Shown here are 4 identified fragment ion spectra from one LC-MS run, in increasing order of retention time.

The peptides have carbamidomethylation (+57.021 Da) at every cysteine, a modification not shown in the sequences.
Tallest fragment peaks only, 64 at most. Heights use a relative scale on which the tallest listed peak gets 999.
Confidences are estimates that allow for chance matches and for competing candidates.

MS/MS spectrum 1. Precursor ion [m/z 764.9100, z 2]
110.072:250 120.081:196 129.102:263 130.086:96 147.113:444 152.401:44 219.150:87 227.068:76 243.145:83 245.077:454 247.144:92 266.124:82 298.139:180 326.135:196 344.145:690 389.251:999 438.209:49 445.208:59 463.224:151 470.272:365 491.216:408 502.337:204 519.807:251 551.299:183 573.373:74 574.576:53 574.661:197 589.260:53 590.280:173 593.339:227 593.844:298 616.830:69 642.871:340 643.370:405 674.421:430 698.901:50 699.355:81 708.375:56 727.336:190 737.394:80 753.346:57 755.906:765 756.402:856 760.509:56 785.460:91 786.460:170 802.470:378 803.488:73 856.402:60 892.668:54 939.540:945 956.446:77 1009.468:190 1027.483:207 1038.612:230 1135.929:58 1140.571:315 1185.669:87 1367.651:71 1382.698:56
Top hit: EDVFVHQTAIKKN (almost certain)
Measured neutral mass: 1527.805 Da
Peak annotations: H immonium (110.072), F immonium (120.081), int(VF-CO) (219.150), b2-H2O+ (227.068), y2-H2O+ (243.145), b2+ (245.077), int(VF) (247.144), int(HQ) (266.124), b3-H2O+ (326.135), b3+ (344.145), y3+ (389.251), int(HQTA) (438.209), y8++ (470.272), b4+ (491.216), y4+ (502.337), y9++ (519.807), y5+ (573.373), b5+ (590.280), y10++ (593.339), y10++ isotope (593.844), y11++ (642.871), y11++ isotope (643.370), y6+ (674.421), b6+ (727.336), p-H2O++ (755.906), p-NH3++ (756.402), y7-NH3+ (785.460), y7+ (802.470), y8+ (939.540), b8+ (956.446), b9-H2O+ (1009.468), b9+ (1027.483), y9+ (1038.612), b10+ (1140.571), y10+ (1185.669)

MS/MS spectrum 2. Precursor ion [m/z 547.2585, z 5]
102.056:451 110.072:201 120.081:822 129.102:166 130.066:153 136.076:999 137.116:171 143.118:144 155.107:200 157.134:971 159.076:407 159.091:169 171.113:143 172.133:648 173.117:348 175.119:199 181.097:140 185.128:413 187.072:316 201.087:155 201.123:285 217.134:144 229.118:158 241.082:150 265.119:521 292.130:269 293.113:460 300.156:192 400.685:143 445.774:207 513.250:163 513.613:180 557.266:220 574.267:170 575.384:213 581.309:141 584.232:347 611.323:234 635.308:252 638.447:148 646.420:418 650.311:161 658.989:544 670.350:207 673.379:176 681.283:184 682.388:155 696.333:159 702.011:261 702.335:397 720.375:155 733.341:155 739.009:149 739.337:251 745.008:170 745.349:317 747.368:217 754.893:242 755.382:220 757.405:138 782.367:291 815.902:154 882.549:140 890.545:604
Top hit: ALDAEEEACLHSCAGKLIHSN[Deamidated]HRL (highly likely); ALDAEEEACLHSCAGKLIHSNHRL via the M+1 peak (less likely)
The extra dalton could be deamidation or an isotope peak.
Measured neutral mass: 2731.256 Da
Peak annotations (top candidate): E immonium (102.056), H immonium (110.072), a2+ (157.134), b2+ (185.128), b3+ (300.156), y16+++ (635.308), y17+++ (658.989), y18+++ (702.011), y19+++ (745.008), y19+++ isotope (745.349), y6-NH3+ (747.368), y14++ (815.902)

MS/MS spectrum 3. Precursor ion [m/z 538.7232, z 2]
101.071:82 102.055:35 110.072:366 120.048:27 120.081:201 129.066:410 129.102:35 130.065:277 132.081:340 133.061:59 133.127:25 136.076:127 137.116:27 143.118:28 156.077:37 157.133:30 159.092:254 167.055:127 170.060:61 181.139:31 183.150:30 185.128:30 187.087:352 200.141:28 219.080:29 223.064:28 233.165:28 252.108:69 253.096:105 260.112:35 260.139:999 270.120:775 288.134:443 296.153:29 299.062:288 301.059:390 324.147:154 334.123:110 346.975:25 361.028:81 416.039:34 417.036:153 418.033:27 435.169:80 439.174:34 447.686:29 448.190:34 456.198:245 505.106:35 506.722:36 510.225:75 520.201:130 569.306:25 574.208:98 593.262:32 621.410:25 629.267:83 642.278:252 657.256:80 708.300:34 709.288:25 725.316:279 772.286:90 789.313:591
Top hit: TWM[Oxidation]WWHN (almost certain)
Measured neutral mass: 1075.432 Da
Peak annotations: H immonium (110.072), y1+ (133.061), W immonium (159.092), y2-H2O+ (252.108), y2-NH3+ (253.096), a2+ (260.139), y2+ (270.120), b2+ (288.134), int(WH-CO) (296.153), int(WH) (324.147), int(WM[Oxidation]) (334.123), b3+ (435.169), y3-NH3+ (439.174), y3+ (456.198), p-CH4SO++ (506.722), int(WWH) (510.225), int(WM[Oxidation]W) (520.201), y4+ (642.278), int(M[Oxidation]WWH) (657.256), y5-CH4SO+ (725.316), y5-NH3+ (772.286), y5+ (789.313)

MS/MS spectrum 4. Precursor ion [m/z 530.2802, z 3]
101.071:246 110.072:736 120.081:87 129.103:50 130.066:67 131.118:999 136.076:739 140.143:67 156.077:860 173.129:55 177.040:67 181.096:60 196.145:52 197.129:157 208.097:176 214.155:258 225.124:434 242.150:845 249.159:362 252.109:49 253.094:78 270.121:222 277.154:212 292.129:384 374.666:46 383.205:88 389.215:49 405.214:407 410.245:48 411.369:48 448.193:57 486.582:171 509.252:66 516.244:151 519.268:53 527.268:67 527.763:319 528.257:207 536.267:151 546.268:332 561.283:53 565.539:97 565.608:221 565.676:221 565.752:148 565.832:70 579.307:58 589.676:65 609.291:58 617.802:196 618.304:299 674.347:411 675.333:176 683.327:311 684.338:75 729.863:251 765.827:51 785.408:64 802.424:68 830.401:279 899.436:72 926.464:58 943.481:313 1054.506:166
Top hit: LQLYQLFHYLNH (almost certain)
Measured neutral mass: 1587.819 Da
Peak annotations: Q immonium (101.071), H immonium (110.072), F immonium (120.081), Y immonium (136.076), y1+ (156.077), a2+ (214.155), b2-NH3+ (225.124), b2+ (242.150), int(LY-CO) (249.159), y2-H2O+ (252.109), y2-NH3+ (253.094), y2+ (270.121), int(LY) (277.154), int(YQ) (292.129), y3+ (383.205), int(QLY) (405.214), y8-NH3++ (527.763), y4-H2O+ (528.257), y8++ (536.267), y4+ (546.268), int(LFHY) (561.283), y9-NH3++ (609.291), y9++ (617.802), y10++ (674.347), y5+ (683.327), y11-NH3++ (729.863), y6+ (830.401), y7+ (943.481), y8-NH3+ (1054.506)

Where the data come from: Sample origin: Homo sapiens. Conditions of this sample: strain: Jurkat; extract: K-GG peptide immunoprecipitation; method: SILAC triple labelling (light/medium/heavy), basic reversed-phase fractionation; fraction: basic reversed-phase fraction 4. The data were collected using HCD fragmentation.